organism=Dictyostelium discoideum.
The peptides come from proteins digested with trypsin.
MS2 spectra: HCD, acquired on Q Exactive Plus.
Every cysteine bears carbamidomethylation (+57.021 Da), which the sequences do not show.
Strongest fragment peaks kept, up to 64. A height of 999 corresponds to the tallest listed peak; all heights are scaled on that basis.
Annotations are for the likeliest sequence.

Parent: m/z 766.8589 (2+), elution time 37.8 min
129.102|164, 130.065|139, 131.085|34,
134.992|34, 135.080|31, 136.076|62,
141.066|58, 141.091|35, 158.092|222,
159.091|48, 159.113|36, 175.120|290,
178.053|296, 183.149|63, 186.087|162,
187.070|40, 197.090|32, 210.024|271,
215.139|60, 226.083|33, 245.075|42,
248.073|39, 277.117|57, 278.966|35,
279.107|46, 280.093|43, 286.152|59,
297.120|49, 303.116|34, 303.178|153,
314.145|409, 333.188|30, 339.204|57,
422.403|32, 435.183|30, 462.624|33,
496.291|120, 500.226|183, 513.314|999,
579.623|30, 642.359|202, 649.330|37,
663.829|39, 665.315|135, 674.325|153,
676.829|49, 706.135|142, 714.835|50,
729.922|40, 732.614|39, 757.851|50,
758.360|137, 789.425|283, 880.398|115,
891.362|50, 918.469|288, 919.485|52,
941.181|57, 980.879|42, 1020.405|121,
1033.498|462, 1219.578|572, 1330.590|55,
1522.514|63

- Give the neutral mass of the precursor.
  1531.703 Da, found by subtracting 1.00728 from the m/z and multiplying the difference by 2.

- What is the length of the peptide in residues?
  12 residues in total.

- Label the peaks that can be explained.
  513.314 is y4, 1219.578 is y9, 1033.498 is y8, 314.145 is b3, 175.120 is y1, 918.469 is y7, 789.425 is y6, 158.092 is a2, 642.359 is y5, 500.226 is b4, 186.087 is b2, 303.178 is y2, 674.325 is y10++, 665.315 is y10-H2O++, 1020.405 is b8, 496.291 is y4-NH3, 286.152 is a3, 277.117 is internal EF, 339.204 is internal PIQ, 1330.590 is y10-NH3, 891.362 is b7, 757.851 is prec-H2O++, 297.120 is b3-NH3, 159.091 is immonium W, 245.075 is internal DE

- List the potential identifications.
  NAQWDEFEPIQR
Reliability: 99%

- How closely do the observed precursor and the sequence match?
  We calculate m/z 766.8601, so the error is -1.5 ppm.

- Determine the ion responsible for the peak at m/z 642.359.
  That's y5 at m/z 642.359, in other words the last 5 residues (EPIQR), charge 1+.

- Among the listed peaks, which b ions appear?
  b2, b3, b4, b7 and b8.

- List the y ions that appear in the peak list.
  y1, y2, y4, y5, y6, y7, y8, y9 and y10.